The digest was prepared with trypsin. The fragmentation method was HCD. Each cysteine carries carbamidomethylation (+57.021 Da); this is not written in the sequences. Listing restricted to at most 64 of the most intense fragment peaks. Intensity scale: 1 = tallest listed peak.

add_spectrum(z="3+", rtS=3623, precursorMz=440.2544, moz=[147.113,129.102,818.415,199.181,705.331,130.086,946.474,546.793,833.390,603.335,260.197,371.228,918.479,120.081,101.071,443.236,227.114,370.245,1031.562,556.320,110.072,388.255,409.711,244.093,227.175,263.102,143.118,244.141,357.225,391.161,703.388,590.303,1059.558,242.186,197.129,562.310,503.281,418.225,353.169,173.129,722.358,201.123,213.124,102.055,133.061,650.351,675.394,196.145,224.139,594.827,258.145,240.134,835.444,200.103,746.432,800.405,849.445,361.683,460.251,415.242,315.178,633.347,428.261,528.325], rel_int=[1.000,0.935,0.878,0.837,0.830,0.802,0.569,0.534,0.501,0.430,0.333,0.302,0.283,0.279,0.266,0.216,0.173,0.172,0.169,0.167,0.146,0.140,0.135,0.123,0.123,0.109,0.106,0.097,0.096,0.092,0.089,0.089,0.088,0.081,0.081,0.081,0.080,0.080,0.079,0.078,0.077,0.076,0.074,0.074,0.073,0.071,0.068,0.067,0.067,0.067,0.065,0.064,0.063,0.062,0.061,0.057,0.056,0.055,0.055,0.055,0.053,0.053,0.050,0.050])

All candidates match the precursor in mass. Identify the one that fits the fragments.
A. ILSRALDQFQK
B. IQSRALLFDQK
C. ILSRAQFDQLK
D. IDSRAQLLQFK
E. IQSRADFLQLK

Result: C, ILSRAQFDQLK. Matched fragment ions of the b and y series: 6 for A, 4 for B, 10 for C, 2 for D and 8 for E.

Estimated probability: 0.99
Fragment matches:
- Imm-Q, 101.07
- Imm-F, 120.08
- y1-H2O, 129.10
- y1-NH3, 130.09
- y1, 147.11
- a2, 199.18
- b2, 227.18
- y2-H2O, 242.19
- y2, 260.20
- internal SRA, 315.18
- internal LSR, 357.23
- y3-H2O, 370.25
- y3-NH3, 371.23
- y3, 388.26
- internal QFD, 391.16
- internal LSRA, 428.26
- internal SRAQ, 443.24
- y4, 503.28
- y9(2+), 546.79
- y10-NH3(2+), 594.83
- y10(2+), 603.34
- y5, 650.35
- y7, 849.45
- a9, 1031.56
- b9, 1059.56